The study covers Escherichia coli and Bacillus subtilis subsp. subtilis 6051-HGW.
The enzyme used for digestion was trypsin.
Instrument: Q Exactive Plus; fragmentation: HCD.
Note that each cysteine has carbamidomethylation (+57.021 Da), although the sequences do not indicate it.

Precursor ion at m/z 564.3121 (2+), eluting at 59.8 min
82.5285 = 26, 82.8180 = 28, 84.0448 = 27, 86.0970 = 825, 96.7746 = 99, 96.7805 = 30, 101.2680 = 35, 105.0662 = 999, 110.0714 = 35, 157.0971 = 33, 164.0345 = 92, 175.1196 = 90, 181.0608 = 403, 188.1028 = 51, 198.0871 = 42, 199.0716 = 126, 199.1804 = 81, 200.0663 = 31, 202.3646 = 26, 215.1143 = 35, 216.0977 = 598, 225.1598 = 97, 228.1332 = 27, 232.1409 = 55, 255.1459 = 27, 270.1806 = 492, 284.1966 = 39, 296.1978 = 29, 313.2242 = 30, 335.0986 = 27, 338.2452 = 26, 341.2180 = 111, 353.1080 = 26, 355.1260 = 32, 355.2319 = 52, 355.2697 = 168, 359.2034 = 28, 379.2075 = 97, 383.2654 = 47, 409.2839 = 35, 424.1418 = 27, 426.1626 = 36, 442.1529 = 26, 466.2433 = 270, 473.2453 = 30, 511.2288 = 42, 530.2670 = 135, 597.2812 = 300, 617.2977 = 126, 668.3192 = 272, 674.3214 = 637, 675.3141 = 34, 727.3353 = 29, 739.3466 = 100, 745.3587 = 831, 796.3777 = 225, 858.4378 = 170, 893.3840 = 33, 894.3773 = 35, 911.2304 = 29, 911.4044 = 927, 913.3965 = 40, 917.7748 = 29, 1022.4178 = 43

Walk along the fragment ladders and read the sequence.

The uncharged mass of the precursor at m/z 564.3121 (2+) is 1126.610 Da.

y fragments, read from the C-terminus, starting with one water and one proton (19.018):
y1 175.1196: +156.1018 = R
y3 359.2034: +184.0838 = a gap that could be P + S
y ion 473.2453: +114.0419 = perhaps N, or G + G
y ion 530.2670: +57.0217 = G
y ion 617.2977: +87.0307 = S
y ion 674.3214: +57.0237 = G
y ion 745.3587: +71.0373 = A
y ion 858.4378: +113.0791 = L/I
Last y ion to whole peptide (MH+): 269.18 = a gap that could be L/I + R

The b series goes from the N-terminus, and its starting value is a proton (1.007):
b ion 157.0971: +156.0898 = a gap that could be R, or G + V
b ion 270.1806: +113.0835 = L/I
b ion 383.2654: +113.0848 = L/I

Sequence with mass gaps: <156.0898>LLAGSG<114.0419><184.0838>R. I and L are not distinguished.

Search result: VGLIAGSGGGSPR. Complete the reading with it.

The gap of 156.0898 is VG, calculated 156.090.
The gap of 114.0419 is GG, calculated 114.043.
The gap of 184.0838 is SP, calculated 184.085.
Calculated mass 1126.609 Da; observed 1126.610 Da.

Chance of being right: 0.99
Explained peaks: 175.12 y1; 359.20 y3; 473.25 y5; 530.27 y6; 617.30 y7; 674.32 y8; 745.36 y9; 858.44 y10; 157.10 b2; 270.18 b3; 383.27 b4; 255.15 y2-NH3; 355.27 a4; 198.09 int(AGS-H2O); 216.10 int(AGS); 284.20 int(GLI); 355.23 int(GLIA); 86.10 immonium L/I